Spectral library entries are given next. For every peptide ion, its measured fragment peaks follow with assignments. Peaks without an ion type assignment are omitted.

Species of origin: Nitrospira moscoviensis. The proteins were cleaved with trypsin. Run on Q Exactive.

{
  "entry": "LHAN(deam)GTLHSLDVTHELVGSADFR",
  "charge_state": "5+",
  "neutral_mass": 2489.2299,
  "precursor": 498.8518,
  "masses": [175.118, 209.102, 216.097, 223.155, 239.114, 251.149, 305.159, 322.186, 409.221, 437.213, 508.252, 542.931, 577.272, 580.630, 580.785, 580.965, 581.288, 595.287, 630.318, 652.306, 671.839, 680.851, 690.345, 708.368, 733.363, 814.411],
  "heights": [27, 6, 4, 11, 6, 41, 8, 100, 4, 41, 12, 37, 4, 7, 8, 9, 10, 10, 7, 7, 11, 8, 4, 5, 4, 5],
  "label": ["y1", "HA internal", "GSA internal", "a2", "TH internal", "b2", "y2-NH3", "b3", "a4", "b4", "y4", "b15(3+)", "b6-H2O", "b16(3+)", "b11(2+)", "b16(3+) isotope", "b11(2+) isotope", "b6", "b12(2+)", "y6", "b13-H2O(2+)", "b13(2+)", "b7-H2O", "b7", "y7-H2O", "y15-H2O(2+)"]
}
Chance of being right: 0.95

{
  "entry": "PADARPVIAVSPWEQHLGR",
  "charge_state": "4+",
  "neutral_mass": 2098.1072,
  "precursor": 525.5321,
  "masses": [158.091, 159.090, 169.096, 175.118, 232.139, 297.158, 345.225, 446.255, 482.284, 511.761, 610.337, 739.384, 891.499, 925.458, 990.576, 1022.524],
  "heights": [25, 87, 45, 100, 74, 28, 53, 44, 44, 40, 46, 79, 46, 36, 24, 34],
  "label": ["y1-NH3", "Imm-W", "b2", "y1", "y2", "y5-NH3(2+)", "y3", "b9(2+)", "y4", "y8(2+)", "y5", "y6", "b9", "y7", "b10", "y8"]
}
Chance of being right: 0.99